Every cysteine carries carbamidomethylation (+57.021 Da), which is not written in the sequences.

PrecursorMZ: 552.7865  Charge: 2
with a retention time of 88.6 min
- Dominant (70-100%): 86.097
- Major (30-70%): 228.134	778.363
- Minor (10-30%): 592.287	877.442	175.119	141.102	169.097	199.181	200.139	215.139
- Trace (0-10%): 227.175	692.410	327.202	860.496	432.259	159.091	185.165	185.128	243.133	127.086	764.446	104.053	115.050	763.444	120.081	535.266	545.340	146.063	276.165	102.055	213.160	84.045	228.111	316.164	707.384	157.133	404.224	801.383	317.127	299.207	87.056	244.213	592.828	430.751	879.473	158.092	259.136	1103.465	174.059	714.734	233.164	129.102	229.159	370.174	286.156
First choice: (+43.01)-AIVWGMQTR - 0.99
Modifications: carbamylation on the N-terminus; Theoretical neutral mass: 1103.5546 Da; Precursor error: +3.5 ppm; Share of listed intensity explained: 69%; Bonds covered: 8 of 8; Protein match: ATP-citrate synthase (ACLY, P53396); Organism: Homo sapiens; Neutral mass: 1103.558 Da; Order not fixed by the main ion series: none
Assigned peaks: 175.119 y1+, 276.165 y2+, 404.224 y3+, 535.266 y4+, 592.287 y5+, 778.363 y6+, 877.442 y7+, 115.050 b1+, 228.134 b2+, 327.202 b3+, 158.092 y1-NH3+, 259.136 y2-NH3+, 87.056 a1+, 200.139 a2+, 299.207 a3+, 185.165 internal IV-CO, 213.160 internal IV, 286.156 internal VW, 317.127 internal GMQ, 84.045 imm. Q-NH3, 86.097 imm. L/I, 104.053 imm. M, 159.091 imm. W
Looks chimeric with: LEPAFLSGLR, 2+, precursor 551.82. Ions: 243.133 b2+, 432.259 y4+, 545.340 y5+, 692.410 y6+, 763.444 y7+, 860.496 y8+

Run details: The specimen is from Homo sapiens. Sample conditions: material: cultured cells; fraction: HILIC fraction 8. Digestion protease: trypsin. The data were collected using HCD fragmentation.